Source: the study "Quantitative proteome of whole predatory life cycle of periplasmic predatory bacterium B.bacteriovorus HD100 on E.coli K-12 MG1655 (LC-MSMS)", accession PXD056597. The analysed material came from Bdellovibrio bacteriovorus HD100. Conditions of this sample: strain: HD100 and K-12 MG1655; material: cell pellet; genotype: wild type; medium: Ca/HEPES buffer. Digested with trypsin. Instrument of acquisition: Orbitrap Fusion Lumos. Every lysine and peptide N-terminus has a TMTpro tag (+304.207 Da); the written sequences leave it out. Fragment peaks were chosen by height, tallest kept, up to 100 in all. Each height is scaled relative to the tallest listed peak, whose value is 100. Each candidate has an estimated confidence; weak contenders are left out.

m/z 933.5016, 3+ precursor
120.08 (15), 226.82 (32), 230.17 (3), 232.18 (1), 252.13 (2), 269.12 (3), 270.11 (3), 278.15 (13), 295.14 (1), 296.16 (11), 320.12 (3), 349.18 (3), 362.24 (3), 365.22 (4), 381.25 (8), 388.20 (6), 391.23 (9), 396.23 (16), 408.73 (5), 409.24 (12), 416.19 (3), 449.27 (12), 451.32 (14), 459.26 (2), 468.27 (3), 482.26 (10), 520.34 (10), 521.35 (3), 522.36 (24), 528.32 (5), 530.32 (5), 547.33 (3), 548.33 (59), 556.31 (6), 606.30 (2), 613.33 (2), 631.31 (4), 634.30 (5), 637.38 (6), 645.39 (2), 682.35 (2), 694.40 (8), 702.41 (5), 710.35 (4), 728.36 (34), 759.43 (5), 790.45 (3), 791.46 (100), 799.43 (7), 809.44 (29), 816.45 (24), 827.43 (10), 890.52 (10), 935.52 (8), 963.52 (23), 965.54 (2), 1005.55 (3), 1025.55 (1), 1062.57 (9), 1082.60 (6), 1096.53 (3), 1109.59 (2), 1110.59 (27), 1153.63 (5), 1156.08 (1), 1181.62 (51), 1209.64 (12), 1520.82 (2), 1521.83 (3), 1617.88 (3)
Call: GSVPGGGFFAPPTIFGDVPGDAK (confidence 99%)
Modifications: only the fixed ones | Mass error: -3.8 ppm | Bonds covered: 20 of 22 | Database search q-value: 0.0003 | Organism: Bdellovibrio bacteriovorus | Precursor neutral mass: 2797.483 Da | Order taken from the database: P12-I14
Marked peaks:
mz,ion
120.08,F immonium
269.12,internal PGGG
270.11,internal PGD
278.15,internal PPT-H2O
295.14,internal FF
296.16,internal PPT
320.12,internal FGD
362.24,b1
396.23,y5^2
409.24,internal PPTI
416.19,internal PGGGF
449.27,b2
451.32,y1
459.26,internal PTIF
520.34,a3
522.36,y2
530.32,b3-H2O
548.33,b3
556.31,internal PPTIF
613.33,internal PPTIFG
631.31,internal PTIFGD
637.38,y3
645.39,b4
694.40,y4
702.41,b5
759.43,b6
791.46,y5
809.44,y13^2
816.45,b7
890.52,y6
935.52,a8
963.52,b8
1005.55,y7
1062.57,y8
1082.60,a9
1110.59,b9
1153.63,a10
1181.62,b10
1209.64,y9
1520.82,y12
1617.88,y13